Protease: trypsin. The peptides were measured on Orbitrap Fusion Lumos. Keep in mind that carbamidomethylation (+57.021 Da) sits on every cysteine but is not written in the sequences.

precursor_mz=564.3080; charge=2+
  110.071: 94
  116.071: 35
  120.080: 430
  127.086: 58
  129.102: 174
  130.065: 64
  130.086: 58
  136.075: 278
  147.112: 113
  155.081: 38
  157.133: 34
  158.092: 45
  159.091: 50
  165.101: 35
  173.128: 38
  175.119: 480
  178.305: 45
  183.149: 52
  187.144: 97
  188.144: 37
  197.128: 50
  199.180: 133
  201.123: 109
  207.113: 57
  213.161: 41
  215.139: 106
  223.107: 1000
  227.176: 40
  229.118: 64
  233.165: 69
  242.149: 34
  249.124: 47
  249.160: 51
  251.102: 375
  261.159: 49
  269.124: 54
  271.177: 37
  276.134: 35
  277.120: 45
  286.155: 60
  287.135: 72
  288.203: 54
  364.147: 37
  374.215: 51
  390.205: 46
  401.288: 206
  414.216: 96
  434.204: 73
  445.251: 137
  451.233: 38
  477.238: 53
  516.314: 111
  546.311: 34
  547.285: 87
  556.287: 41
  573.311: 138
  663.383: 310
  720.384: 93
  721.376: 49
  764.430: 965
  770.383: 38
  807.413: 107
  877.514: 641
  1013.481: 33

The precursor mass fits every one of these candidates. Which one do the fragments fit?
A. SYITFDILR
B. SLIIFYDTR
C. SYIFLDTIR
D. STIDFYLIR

Answer A: SYITFDILR.

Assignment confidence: high
Assignments: 120.080 [imm(F)], 136.075 [imm(Y)], 158.092 [y1-NH3], 175.119 [y1], 187.144 [int. IT-CO], 197.128 [int. IT-H2O], 199.180 [int. IL-CO], 201.123 [int. DI-CO], 215.139 [int. IT], 223.107 [a2], 227.176 [int. IL], 229.118 [int. DI], 249.124 [int. TF], 251.102 [b2], 271.177 [y2-NH3], 288.203 [y2], 364.147 [int. TFD], 401.288 [y3], 477.238 [int. ITFD], 516.314 [y4], 663.383 [y5], 764.430 [y6], 877.514 [y7]
Likely also present: VWQLQDLSFQAAQR (3+), giving 286.155 [b2], 374.215 [y3], 414.216 [b3], 445.251 [y4], 573.311 [y5], 720.384 [y6], 770.383 [b6], 807.413 [y7]